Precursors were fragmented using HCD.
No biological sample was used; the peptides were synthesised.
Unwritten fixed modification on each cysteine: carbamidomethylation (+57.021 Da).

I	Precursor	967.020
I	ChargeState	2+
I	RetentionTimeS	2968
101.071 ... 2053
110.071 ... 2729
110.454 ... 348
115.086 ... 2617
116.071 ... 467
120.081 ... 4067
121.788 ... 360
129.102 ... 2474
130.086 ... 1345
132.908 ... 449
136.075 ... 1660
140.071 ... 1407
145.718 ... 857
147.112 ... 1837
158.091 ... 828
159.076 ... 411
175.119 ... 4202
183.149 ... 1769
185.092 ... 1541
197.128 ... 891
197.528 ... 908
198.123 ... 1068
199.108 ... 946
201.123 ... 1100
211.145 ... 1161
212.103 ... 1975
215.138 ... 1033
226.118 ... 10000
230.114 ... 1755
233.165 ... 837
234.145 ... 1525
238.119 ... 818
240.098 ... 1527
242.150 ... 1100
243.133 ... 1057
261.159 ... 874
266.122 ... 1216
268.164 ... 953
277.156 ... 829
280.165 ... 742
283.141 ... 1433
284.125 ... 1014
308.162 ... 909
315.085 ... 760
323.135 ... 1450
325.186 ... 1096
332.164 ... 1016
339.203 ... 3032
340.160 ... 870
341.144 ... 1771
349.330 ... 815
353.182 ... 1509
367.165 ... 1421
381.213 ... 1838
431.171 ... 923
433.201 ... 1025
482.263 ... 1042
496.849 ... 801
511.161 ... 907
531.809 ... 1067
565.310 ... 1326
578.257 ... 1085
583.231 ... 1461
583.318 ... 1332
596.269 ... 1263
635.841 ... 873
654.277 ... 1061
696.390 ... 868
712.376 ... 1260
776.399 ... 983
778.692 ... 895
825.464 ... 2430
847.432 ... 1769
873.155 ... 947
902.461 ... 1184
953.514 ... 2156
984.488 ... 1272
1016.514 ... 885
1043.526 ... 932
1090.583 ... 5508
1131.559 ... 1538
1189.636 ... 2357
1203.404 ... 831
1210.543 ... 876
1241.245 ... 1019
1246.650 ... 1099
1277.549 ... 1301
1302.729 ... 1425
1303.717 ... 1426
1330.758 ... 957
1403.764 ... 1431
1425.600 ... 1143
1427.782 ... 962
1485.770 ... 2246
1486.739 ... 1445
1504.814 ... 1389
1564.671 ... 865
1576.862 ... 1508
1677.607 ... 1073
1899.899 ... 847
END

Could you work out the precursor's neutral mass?
1932.025 Da, the result of (m/z minus 1.00728) times 2.

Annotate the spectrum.
175.119 -> y1 +R, 565.310 -> y5, 712.376 -> y6 +F, 825.464 -> y7 +I, 953.514 -> y8 +Q, 1090.583 -> y9 +H, 1189.636 -> y10 +V, 1302.729 -> y11 +L, 1403.764 -> y12 +T, 1504.814 -> y13 +T, 230.114 -> b2 +QT, 158.091 -> y1-NH3, 212.103 -> b2-H2O, 340.160 -> b3-H2O, 341.144 -> b3-NH3, 101.071 -> a1, 110.071 -> H immonium, 120.081 -> F immonium, 136.075 -> Y immonium

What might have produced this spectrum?
QTQATTLVHQIFGGYLR, 99%

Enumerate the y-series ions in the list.
y1, y5, y6, y7, y8, y9, y10, y11, y12 and y13.